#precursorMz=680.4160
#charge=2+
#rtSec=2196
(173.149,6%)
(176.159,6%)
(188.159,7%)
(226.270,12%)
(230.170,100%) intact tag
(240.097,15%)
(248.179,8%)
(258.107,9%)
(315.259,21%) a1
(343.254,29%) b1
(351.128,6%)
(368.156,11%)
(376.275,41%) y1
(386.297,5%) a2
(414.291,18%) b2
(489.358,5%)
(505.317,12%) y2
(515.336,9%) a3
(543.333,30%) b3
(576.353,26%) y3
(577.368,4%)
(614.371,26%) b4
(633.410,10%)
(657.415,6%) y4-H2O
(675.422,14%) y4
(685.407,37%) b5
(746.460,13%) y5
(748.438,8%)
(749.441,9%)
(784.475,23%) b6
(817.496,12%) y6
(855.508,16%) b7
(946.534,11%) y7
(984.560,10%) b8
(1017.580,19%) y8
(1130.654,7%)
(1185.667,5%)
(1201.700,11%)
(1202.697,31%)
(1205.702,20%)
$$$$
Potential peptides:
#1 [+229.1629]-LAEAAVAEK[+229.1629] 99%
Formula: C55[13C]8H108N12[15N]2O18 | Mass error: -0.0 ppm | Bond coverage: 8 of 8 | Protein: Integrator complex subunit 1 (INTS1, Q8N201) | Residues: 92-100 | Species: Homo sapiens

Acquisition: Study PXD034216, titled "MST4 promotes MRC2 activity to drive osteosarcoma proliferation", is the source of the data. Sample organism: Homo sapiens. The digesting enzyme was trypsin. Fragmentation was carried out by HCD, with Orbitrap Fusion as the instrument.